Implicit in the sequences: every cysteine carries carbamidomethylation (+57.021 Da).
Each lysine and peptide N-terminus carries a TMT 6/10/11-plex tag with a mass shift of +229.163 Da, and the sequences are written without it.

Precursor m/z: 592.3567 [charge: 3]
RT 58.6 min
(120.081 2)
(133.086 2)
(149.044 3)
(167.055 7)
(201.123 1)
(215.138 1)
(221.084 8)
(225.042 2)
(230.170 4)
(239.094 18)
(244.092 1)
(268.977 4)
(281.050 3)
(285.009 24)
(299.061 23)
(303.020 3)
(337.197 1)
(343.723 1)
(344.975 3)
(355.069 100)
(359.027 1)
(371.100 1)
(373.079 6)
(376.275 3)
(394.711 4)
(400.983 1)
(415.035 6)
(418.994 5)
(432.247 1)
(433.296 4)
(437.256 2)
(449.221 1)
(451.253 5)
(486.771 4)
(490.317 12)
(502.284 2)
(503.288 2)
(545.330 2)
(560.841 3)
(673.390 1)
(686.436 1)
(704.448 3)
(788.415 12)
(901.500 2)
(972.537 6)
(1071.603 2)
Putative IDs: {"AMLQDIAVLTGGK": "almost certain, 99%"}
Modified residues: only the fixed ones
Molecular formula: C73[13C]8H141N17[15N]2O22S
Calculated mass: 1774.0428 Da
Error: +3.1 ppm
Matched intensity: 18%
Backbone bonds with an ion: 10 of 12
Species: Oceanidesulfovibrio marinus
Measured neutral mass: 1774.048 Da
Peak annotations: 376.275 (y1 +K) | 433.296 (y2 +G) | 490.317 (y3 +G) | 704.448 (y5 +LT) | 432.247 (b2 +AM) | 545.330 (b3 +L) | 673.390 (b4 +Q) | 788.415 (b5 +D) | 901.500 (b6 +I) | 972.537 (b7 +A) | 1071.603 (b8 +V) | 686.436 (y5-H2O) | 343.723 (y5-H2O(2+)) | 230.170 (cleaved tag)

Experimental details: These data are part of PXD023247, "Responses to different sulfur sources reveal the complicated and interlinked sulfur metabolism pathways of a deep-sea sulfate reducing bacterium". Sampled organism(s): Oceanidesulfovibrio marinus. Recorded for this sample: run type: fraction series; strain: CS1; material: cells. Digested with trypsin. The mass spectrometer used was Q Exactive Plus, with HCD as the fragmentation method.